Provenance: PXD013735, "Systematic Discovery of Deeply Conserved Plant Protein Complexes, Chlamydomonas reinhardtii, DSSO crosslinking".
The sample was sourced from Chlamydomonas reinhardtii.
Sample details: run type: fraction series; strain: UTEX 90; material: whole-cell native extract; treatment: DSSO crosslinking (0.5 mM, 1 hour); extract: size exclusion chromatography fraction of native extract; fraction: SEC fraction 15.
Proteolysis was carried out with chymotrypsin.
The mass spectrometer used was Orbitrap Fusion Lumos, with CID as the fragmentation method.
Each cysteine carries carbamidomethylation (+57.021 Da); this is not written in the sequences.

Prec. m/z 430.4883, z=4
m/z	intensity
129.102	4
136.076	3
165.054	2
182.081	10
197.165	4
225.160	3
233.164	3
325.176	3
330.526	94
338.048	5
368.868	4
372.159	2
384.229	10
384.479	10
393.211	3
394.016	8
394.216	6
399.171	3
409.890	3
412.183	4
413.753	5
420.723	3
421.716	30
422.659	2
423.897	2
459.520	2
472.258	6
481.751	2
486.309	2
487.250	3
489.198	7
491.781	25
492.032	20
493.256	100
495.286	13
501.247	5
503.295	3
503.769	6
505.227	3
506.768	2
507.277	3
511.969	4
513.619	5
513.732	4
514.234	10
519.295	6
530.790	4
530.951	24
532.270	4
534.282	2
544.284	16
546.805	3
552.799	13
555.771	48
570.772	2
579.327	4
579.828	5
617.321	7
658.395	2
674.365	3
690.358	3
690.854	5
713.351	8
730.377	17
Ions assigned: [(136.076, "imm(Y)"), (182.081, "y1"), (225.160, "b2-NH3"), (330.526, "y8(3+)"), (368.868, "y9(3+)"), (486.309, "b4"), (489.198, "internal PFED"), (493.256, "y12(3+)"), (495.286, "y8(2+)"), (530.951, "y13(3+)"), (544.284, "y9-NH3(2+)"), (552.799, "y9(2+)"), (617.321, "y10(2+)"), (690.854, "y11(2+)"), (713.351, "b6-NH3"), (730.377, "b6")]
Assignment: KLPFEDARPQRKAY
Confidence: firm, 99%
PTMs: none | Monoisotopic mass: 1717.9264 Da | Error: -1.3 ppm | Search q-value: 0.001 | From protein: Large ribosomal subunit protein bL28c (CHLRE_06g265800v5, A8HWS8) | Order taken from the database: A7-A13